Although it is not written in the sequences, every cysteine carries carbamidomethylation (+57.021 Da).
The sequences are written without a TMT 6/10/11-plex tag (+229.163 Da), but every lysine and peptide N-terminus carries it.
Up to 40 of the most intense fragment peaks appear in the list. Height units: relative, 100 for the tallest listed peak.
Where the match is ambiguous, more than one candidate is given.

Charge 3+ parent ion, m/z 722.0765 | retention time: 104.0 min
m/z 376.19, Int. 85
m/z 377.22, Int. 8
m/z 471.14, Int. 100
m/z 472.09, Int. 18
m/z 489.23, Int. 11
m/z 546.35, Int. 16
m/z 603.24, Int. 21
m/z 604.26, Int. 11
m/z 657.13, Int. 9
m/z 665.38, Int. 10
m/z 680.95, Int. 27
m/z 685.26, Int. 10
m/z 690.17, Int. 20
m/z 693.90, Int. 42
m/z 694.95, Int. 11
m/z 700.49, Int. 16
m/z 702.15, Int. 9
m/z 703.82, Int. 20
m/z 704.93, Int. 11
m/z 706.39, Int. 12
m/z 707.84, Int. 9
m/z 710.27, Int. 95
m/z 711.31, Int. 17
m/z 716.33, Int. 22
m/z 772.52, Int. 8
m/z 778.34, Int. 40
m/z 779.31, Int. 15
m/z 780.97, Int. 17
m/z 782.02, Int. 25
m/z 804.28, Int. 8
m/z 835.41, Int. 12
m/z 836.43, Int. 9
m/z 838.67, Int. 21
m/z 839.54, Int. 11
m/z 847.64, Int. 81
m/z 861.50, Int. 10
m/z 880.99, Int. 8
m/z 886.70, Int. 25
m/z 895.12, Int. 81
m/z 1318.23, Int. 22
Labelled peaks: 471.14 = b2, 376.19 = y1, 847.64 = y15²⁺, 895.12 = b16²⁺, 693.90 = y12²⁺, 778.34 = b5, 680.95 = b11²⁺, 716.33 = prec-H2O³⁺, 603.24 = y4, 690.17 = y5, 472.09 = b2 isotope, 546.35 = y3, 779.31 = b5 isotope, 835.41 = b6, 489.23 = y2, 604.26 = y4 isotope, 861.50 = y7, 665.38 = y11²⁺ or b4, 804.28 = y6, 772.52 = b13-H2O²⁺, 377.22 = y1 isotope
Putative peptide: QIPPLGPQENGNSGGIK
Chance of being right: 0.99
PTMs: only the fixed ones
Molecular formula: C89[13C]8H160N24[15N]2O29
Explained intensity: 64%
Bonds covered: 10 of 16
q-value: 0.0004
Protein: Ras-related protein Rab-31 (Rab31, Q921E2)
Residues: 166-182

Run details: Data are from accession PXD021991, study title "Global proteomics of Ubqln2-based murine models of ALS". Organisms in this study: Homo sapiens and Mus musculus. Sample conditions: material: hippocampus; tmt channels: Ubqln2 knockout and wild type littermates mixed; method: TMT10-plex SPS-MS3, Orbitrap Fusion; fraction: 9. Peptides were generated by digestion with trypsin. Precursors were fragmented using CID. Fragment m/z values are accurate only to about 0.5.